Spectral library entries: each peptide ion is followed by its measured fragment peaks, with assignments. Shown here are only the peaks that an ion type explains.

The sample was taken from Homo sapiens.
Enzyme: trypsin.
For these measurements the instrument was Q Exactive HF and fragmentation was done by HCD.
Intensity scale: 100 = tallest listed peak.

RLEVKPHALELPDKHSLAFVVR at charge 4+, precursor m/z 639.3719
341.183: 16 = internal PDK
382.209: 15 = b3-NH3
399.235: 7 = b3
430.759: 55 = b7++
451.232: 55 = internal HALE
455.766: 21 = y8-H2O++
464.773: 55 = y8++
466.278: 25 = b8++
520.329: 19 = y4
522.820: 20 = b9++
528.821: 30 = y9++
587.341: 29 = b10++
588.666: 7 = b15+++
591.363: 32 = y5
617.674: 10 = b16+++
626.401: 25 = b5
634.861: 28 = y11++
635.120: 36 = p-NH3++++
635.366: 33 = b11-NH3++
643.883: 45 = b11++
682.885: 7 = y12-NH3++
704.446: 35 = y6
705.440: 11 = b6-H2O
749.923: 62 = b13++
791.478: 100 = y7
812.459: 14 = y14++
813.977: 19 = b14++
847.989: 21 = y15++
928.536: 35 = y8
1268.702: 12 = y11
Assignment confidence: 0.99

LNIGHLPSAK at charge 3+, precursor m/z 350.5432
74.061: 5 = y1++
84.081: 11 = imm K-NH3
86.097: 100 = imm L/I
87.056: 1 = imm N
110.072: 10 = imm H
129.102: 13 = y1-H2O
130.087: 8 = y1-NH3
147.113: 10 = y1
167.094: 2 = internal GH-CO
185.092: 1 = internal PS
195.088: 6 = internal GH
200.140: 20 = a2
201.124: 3 = y2-NH3
201.621: 2 = y4++
211.108: 4 = b2-NH3
218.150: 5 = y2
223.156: 1 = internal HL-CO
228.135: 8 = b2
238.119: 1 = internal PSA-H2O
251.150: 2 = internal HL
256.128: 2 = internal PSA
305.183: 4 = y3
308.172: 9 = internal IGH
326.694: 7 = y6++
355.204: 11 = y7++
384.225: 3 = y4-H2O
402.235: 24 = y4
411.745: 6 = y8++
416.738: 4 = b8++
421.254: 1 = internal IGHL
422.214: 2 = internal NIGH
460.255: 6 = y9-NH3++
468.769: 3 = y9++
497.308: 1 = y5-H2O
507.306: 2 = a5
515.320: 9 = y5
518.273: 3 = b5-NH3
535.300: 4 = b5
652.380: 2 = y6
709.400: 12 = y7
Assignment confidence: 0.99